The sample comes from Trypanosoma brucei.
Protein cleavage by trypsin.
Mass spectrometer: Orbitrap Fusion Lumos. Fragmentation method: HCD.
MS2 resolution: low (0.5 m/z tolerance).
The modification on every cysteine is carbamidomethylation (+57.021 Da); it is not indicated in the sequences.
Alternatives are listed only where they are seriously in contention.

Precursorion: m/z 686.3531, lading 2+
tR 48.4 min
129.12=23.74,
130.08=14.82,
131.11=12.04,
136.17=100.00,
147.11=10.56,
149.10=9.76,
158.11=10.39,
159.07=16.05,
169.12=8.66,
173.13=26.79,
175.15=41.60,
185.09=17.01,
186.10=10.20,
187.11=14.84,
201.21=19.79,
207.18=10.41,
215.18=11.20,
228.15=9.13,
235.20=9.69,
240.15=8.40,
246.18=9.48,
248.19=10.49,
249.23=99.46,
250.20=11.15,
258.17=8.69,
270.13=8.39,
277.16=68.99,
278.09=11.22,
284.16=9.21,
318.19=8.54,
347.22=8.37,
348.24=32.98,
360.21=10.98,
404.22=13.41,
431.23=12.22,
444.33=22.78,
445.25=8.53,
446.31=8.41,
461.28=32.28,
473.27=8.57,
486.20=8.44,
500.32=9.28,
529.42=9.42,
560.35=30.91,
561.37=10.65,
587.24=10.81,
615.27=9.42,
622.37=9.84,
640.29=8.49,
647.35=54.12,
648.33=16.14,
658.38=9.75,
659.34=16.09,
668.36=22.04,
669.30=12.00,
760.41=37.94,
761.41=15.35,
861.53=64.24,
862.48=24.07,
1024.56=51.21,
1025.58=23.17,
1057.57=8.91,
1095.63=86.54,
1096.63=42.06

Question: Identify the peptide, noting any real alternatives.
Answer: YLAYTLSVGGGDR
Reliability: secure

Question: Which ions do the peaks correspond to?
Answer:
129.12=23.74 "?",
130.08=14.82 "?",
131.11=12.04 "?",
136.17=100.00 "?",
147.11=10.56 "?",
149.10=9.76 "?",
158.11=10.39 "y1-NH3",
159.07=16.05 "?",
169.12=8.66 "?",
173.13=26.79 "?",
175.15=41.60 "y1",
185.09=17.01 "?",
186.10=10.20 "?",
187.11=14.84 "?",
201.21=19.79 "?",
207.18=10.41 "?",
215.18=11.20 "?",
228.15=9.13 "?",
235.20=9.69 "?",
240.15=8.40 "?",
246.18=9.48 "?",
248.19=10.49 "?",
249.23=99.46 "a2",
250.20=11.15 "?",
258.17=8.69 "?",
270.13=8.39 "?",
277.16=68.99 "b2",
278.09=11.22 "?",
284.16=9.21 "?",
318.19=8.54 "?",
347.22=8.37 "y3",
348.24=32.98 "b3",
360.21=10.98 "?",
404.22=13.41 "y4",
431.23=12.22 "y9++",
444.33=22.78 "?",
445.25=8.53 "?",
446.31=8.41 "?",
461.28=32.28 "y5",
473.27=8.57 "?",
486.20=8.44 "?",
500.32=9.28 "?",
529.42=9.42 "?",
560.35=30.91 "y6",
561.37=10.65 "y6 isotope",
587.24=10.81 "?",
615.27=9.42 "?",
622.37=9.84 "?",
640.29=8.49 "?",
647.35=54.12 "y7",
648.33=16.14 "y7 isotope",
658.38=9.75 "?",
659.34=16.09 "?",
668.36=22.04 "?",
669.30=12.00 "?",
760.41=37.94 "y8",
761.41=15.35 "y8 isotope",
861.53=64.24 "y9",
862.48=24.07 "y9 isotope",
1024.56=51.21 "y10",
1025.58=23.17 "?",
1057.57=8.91 "?",
1095.63=86.54 "y11",
1096.63=42.06 "y11 isotope"

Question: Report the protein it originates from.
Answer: Prolyl endopeptidase-like (Tb07.26A24.30, Q57XB0), residues 187 to 199.

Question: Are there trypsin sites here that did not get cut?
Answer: Missed sites: 0.